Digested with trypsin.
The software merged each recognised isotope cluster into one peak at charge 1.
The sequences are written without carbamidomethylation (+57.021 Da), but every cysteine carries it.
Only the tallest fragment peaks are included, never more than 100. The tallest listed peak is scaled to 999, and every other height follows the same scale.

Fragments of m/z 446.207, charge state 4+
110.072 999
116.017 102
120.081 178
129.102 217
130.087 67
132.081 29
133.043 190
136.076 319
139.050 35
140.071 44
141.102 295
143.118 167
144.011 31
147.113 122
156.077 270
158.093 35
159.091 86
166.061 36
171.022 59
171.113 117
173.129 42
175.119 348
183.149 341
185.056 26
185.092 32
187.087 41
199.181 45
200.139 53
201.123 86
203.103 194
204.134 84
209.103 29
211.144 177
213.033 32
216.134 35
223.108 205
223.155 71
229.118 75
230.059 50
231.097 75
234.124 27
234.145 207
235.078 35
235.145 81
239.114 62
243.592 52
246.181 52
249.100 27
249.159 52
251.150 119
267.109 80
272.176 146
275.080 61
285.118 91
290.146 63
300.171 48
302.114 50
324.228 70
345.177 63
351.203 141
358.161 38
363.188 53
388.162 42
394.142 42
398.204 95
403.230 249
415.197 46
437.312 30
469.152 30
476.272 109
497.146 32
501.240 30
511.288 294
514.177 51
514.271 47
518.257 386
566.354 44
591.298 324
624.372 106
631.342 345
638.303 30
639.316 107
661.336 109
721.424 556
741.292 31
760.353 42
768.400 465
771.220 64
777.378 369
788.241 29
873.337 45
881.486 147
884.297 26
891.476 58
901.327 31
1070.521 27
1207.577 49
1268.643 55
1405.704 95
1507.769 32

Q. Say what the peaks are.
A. y1 +R at 175.119 | y2 +D at 290.146 | y3 +I at 403.230 | y4 +D at 518.257 | y5 +I at 631.342 | y6 +H at 768.400 | y7 +L at 881.486 | y10 +CNI at 1268.643 | y11 +H at 1405.704 | b4 at 514.177 | b6 +CN at 788.241 | b7 +I at 901.327 | y1-NH3 at 158.093 | b6-NH3 at 771.220 | b7-NH3 at 884.297 | a1 at 133.043 | a7 at 873.337 | int. CNI at 388.162 | immonium H at 110.072

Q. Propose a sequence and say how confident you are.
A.
#1 CDTHCNILHIDIDR (high)

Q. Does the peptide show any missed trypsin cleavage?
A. No missed cleavages.

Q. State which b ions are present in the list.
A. b4, b6 and b7.

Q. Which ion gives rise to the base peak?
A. m/z 110.072 is due to immonium H, that is, the immonium ion of histidine.